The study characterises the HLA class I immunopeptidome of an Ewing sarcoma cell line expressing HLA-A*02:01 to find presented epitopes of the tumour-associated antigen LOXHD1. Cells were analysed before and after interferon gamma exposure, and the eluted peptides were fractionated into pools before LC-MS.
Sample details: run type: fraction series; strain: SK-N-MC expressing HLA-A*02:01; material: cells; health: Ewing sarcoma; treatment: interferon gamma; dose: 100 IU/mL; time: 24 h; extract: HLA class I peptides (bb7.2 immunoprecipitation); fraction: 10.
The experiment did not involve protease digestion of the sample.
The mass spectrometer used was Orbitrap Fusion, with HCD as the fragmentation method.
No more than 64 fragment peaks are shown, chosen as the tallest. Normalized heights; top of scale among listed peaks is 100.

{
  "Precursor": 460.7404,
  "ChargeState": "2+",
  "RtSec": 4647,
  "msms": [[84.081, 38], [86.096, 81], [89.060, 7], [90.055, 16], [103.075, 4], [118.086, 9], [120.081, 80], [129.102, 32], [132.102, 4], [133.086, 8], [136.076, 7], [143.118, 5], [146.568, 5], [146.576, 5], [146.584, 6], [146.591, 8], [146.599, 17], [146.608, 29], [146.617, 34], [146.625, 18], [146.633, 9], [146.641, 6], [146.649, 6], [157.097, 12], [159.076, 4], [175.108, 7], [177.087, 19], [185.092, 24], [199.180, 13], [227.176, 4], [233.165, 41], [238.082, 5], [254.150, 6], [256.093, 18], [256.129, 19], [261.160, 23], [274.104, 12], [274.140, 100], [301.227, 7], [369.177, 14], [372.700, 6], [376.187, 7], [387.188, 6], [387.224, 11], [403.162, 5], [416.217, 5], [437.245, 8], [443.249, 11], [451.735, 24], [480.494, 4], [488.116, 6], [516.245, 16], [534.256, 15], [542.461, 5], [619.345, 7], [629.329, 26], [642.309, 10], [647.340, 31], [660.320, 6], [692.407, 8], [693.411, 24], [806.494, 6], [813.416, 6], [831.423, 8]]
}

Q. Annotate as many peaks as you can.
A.
y(1)	90.055
y(2)	177.087
y(3)	274.140
y(4)	387.224
y(7)	660.320
b(2)	261.160
b(3)	376.187
b(5)	534.256
b(6)	647.340
b(8)	831.423
y(2)-H2O	159.076
y(3)-H2O	256.129
y(7)-H2O	642.309
b(5)-H2O	516.245
b(6)-H2O	629.329
b(8)-H2O	813.416
a(2)	233.165
a(6)	619.345
parent-H2O++	451.735
PS-CO internal	157.097
PS internal	185.092
DGT-H2O internal	256.093
DGT internal	274.104
LDGT internal	387.188
imm L/I	86.096
imm F	120.081

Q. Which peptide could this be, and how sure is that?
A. FLDGTLPSA, 99%

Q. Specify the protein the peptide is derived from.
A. Myocardin-related transcription factor B (MRTFB, Q9ULH7), residues 974 to 982.

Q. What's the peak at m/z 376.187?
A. Peak m/z 376.187 -> b(3): the first 3 residues (FLD), charge 1+.

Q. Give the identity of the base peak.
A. The signal at m/z 274.140 is annotated y(3): the last 3 residues (PSA), charge 1+.